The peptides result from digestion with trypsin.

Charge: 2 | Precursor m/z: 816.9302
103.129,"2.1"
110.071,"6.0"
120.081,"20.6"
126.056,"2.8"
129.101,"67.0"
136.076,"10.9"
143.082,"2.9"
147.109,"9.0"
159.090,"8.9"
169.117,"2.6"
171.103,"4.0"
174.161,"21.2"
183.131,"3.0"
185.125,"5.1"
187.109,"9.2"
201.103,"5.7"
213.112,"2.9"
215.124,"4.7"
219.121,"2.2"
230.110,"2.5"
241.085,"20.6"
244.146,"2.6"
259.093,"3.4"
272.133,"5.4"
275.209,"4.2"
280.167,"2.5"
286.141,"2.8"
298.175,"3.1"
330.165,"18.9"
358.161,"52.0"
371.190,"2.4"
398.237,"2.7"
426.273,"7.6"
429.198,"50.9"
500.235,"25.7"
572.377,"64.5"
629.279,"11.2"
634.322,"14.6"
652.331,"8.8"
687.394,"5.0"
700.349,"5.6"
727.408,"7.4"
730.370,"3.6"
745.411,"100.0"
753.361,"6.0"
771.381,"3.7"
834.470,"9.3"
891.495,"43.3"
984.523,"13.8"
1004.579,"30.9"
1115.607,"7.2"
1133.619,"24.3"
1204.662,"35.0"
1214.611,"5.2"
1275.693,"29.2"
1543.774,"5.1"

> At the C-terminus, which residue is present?
K, that is, lysine.

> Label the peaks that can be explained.
275.209 y2+ | 572.377 y5+ | 834.470 y7+ | 891.495 y8+ | 1004.579 y9+ | 1133.619 y10+ | 1204.662 y11+ | 1275.693 y12+ | 259.093 b2+ | 358.161 b3+ | 429.198 b4+ | 500.235 b5+ | 629.279 b6+ | 129.101 y1-H2O+ | 1115.607 y10-H2O+ | 241.085 b2-H2O+ | 330.165 a3+ | 143.082 internal AA | 280.167 internal PSL-H2O | 286.141 internal DVA | 298.175 internal PSL | 426.273 internal PSLK | 120.081 immonium F

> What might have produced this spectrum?
[Acetyl]-TDVAAELGFDPSLKK 99%

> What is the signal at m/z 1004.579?
The ion observed at m/z 1004.579 is y9+. It represents the last 9 residues (LGFDPSLKK), charge 1+.

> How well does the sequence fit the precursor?
Calc. m/z 816.9276, error +3.2 ppm.

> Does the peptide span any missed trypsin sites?
n = 1; after K14.